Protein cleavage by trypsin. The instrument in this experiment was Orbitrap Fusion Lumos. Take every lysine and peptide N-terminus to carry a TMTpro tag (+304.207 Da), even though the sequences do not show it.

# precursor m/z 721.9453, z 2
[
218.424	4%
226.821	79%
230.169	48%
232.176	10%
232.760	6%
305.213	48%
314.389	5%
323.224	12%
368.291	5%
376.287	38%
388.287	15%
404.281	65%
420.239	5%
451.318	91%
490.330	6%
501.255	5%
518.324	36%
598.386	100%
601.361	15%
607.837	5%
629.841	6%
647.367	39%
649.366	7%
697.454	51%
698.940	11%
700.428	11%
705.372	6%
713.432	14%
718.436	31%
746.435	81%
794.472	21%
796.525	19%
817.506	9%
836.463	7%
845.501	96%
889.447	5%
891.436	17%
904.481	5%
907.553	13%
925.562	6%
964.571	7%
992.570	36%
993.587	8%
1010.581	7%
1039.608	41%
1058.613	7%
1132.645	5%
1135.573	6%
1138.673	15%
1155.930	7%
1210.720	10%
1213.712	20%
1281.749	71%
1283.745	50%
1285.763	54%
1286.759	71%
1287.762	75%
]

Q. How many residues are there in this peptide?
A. Residues: 7.

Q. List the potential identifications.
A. VNT(fo)VVFK
Certainty: strong, 90%

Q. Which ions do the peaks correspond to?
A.
451.318,y1
598.386,y2
697.454,y3
796.525,y4
925.562,y5
1039.608,y6
404.281,b1
518.324,b2
647.367,b3
746.435,b4
845.501,b5
992.570,b6
907.553,y5-H2O
376.287,a1
490.330,a2
718.436,a4
817.506,a5
964.571,a6
713.432,precursor-NH3(2+)
305.213,tag ion

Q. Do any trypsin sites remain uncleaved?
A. Missed sites: 0.

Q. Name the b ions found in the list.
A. b1, b2, b3, b4, b5 and b6.

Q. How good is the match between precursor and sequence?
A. m/z (calc) = 721.9468; error = -2.0 ppm.